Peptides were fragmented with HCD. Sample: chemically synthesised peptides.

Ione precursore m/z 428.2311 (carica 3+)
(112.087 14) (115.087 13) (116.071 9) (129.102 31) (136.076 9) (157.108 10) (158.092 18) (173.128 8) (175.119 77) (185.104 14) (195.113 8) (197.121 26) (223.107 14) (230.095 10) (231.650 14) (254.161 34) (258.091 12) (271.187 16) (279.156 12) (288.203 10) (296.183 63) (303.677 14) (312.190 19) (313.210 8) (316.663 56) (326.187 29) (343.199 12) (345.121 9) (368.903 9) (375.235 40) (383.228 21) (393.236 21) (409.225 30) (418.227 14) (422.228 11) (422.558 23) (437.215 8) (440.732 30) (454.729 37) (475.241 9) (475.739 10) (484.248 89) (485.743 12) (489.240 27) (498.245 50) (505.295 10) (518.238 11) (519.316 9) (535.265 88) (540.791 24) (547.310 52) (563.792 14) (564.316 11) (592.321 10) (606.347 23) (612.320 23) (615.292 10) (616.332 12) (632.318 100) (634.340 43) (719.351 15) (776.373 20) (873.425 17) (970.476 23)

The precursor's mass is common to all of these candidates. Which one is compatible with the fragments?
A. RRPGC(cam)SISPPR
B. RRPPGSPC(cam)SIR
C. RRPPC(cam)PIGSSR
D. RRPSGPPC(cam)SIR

Best fit: B

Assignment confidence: confident
Peaks accounted for: 112.087: Imm-R-NH3; 157.108: b2 2+; 158.092: y1-NH3; 175.119: y1; 195.113: int(PP); 197.121: b3-NH3 2+; 230.095: int(PC(cam)-CO); 254.161: b4 2+; 258.091: int(PC(cam)); 288.203: y2; 296.183: b2-NH3; 313.210: b2; 316.663: y5 2+; 326.187: b6 2+; 345.121: int(SPC(cam)); 375.235: y3; 393.236: b3-NH3; 422.228: prec-H2O 3+; 422.558: prec-NH3 3+; 437.215: y8 2+; 454.729: b8 2+; 485.743: y9 2+; 489.240: b9-H2O 2+; 498.245: b9 2+; 518.238: y4-NH3; 535.265: y4; 547.310: b5-NH3; 563.792: y10 2+; 615.292: y5-NH3; 632.318: y5; 634.340: b6-NH3; 719.351: y6; 776.373: y7; 873.425: y8; 970.476: y9